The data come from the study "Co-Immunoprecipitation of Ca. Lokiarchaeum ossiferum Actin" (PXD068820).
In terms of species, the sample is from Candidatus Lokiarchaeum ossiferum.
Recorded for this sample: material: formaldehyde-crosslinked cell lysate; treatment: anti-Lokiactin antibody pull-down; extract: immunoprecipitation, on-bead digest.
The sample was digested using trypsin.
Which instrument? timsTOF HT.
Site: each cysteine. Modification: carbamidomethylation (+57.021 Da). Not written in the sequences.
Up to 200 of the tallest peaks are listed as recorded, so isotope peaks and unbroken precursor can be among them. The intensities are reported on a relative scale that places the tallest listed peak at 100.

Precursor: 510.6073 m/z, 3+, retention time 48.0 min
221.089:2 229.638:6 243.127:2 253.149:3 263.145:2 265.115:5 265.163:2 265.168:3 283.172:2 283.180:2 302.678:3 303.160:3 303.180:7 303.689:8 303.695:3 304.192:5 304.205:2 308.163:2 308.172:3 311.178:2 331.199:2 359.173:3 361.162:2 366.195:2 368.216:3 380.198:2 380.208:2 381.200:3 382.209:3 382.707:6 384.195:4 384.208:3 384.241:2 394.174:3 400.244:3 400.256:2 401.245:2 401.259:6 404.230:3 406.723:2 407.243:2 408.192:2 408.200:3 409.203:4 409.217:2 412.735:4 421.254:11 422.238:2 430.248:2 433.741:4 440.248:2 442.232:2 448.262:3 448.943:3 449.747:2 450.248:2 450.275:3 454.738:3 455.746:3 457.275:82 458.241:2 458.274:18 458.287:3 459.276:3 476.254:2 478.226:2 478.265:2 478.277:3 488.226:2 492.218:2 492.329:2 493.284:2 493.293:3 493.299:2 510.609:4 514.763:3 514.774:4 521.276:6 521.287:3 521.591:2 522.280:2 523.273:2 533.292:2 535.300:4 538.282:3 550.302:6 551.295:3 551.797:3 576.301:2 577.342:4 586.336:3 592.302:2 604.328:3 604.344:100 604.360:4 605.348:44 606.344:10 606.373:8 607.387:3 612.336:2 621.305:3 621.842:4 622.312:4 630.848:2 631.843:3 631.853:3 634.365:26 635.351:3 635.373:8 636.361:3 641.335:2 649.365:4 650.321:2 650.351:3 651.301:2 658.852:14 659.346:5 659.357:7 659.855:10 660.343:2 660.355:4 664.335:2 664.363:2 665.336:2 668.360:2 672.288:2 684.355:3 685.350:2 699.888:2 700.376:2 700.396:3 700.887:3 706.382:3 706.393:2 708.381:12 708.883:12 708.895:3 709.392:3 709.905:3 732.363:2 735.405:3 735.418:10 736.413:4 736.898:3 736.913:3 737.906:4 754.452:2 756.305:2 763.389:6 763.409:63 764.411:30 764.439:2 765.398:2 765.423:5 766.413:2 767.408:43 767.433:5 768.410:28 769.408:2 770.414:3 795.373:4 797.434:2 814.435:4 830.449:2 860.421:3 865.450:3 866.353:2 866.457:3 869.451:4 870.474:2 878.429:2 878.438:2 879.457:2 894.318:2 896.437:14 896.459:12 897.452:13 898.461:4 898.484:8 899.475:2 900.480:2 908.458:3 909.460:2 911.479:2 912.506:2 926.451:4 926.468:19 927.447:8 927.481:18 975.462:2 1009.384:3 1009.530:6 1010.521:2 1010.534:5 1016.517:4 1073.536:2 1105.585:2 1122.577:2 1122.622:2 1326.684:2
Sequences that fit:
1) GGVGHILEYFGPGVK (confidence 99%)
Elemental formula: C72H108N18O19
Calculated monoisotopic mass: 1528.8038 Da
Bond coverage: 10 of 14
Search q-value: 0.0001
Protein: 3-isopropylmalate dehydratase large subunit (NEF87_000074, A0ABY6HMI2)
Position in protein: 217-231
Protein's organism: Candidatus Lokiarchaeum
Precursor neutral mass: 1528.800 Da
Order not shown by the fragments: G4-H5, P12-K15
Marked peaks: y4 (400.256) | y5 (457.275) | y6 (604.344) | y6²⁺ (302.678) | y7 (767.408) | y7²⁺ (384.208) | y8 (896.459) | y9 (1009.530) | y10 (1122.622) | y12²⁺ (658.852) | y13²⁺ (708.381) | y14²⁺ (736.898) | b5 (408.200) | b6 (521.287) | b7 (634.365) | b8 (763.409) | b8²⁺ (382.209) | b9 (926.468) | b10 (1073.536) | y5-NH3 (440.248) | y8-H2O (878.438) | y10-NH3 (1105.585) | y12-NH3²⁺ (650.351) | b9-H2O (908.458) | b9-H2O²⁺ (454.738) | a6 (493.284) | a7 (606.373) | a8 (735.418) | a9 (898.484) | parent³⁺ (510.609) | internal GHI (308.172) | internal FGPG (359.173) | internal VGHI (407.243) | internal GHIL (421.254) | y5+i (458.274) | y5+2i (459.276) | y6+i (605.348) | b7+i (635.373) | y12²⁺+i (659.357) | y12²⁺+2i (659.855) | y12²⁺+3i (660.355) | y13²⁺+i (708.883) | b8+i (764.411) | y7+i (768.410) | y7+2i (769.408) | b9-H2O+i (909.460) | y9+i (1010.534)